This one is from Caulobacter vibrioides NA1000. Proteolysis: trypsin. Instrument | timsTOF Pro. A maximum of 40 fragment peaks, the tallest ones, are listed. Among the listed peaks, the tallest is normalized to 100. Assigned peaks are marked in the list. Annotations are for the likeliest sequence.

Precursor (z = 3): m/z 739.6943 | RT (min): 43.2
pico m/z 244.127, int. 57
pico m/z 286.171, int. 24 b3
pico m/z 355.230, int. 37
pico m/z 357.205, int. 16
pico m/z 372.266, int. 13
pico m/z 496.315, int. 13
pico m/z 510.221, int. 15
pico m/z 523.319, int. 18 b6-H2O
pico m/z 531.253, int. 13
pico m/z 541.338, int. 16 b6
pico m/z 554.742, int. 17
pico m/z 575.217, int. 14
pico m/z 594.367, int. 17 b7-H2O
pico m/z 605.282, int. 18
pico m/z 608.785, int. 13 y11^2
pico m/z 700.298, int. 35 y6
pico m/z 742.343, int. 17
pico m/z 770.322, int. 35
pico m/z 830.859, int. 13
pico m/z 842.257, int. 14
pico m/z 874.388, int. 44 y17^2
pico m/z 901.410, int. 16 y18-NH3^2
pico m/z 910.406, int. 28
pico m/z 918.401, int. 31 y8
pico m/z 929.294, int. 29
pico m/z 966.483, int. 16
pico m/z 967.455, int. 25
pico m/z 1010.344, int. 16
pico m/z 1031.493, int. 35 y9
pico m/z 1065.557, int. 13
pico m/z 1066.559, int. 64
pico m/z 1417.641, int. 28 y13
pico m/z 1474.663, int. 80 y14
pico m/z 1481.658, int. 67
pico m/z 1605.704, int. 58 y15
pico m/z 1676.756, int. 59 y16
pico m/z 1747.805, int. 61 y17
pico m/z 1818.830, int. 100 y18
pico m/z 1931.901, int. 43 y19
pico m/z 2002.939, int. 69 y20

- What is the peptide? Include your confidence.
  1) TLALAAAMGNSGQIFAHDSDAR [confident, 99%]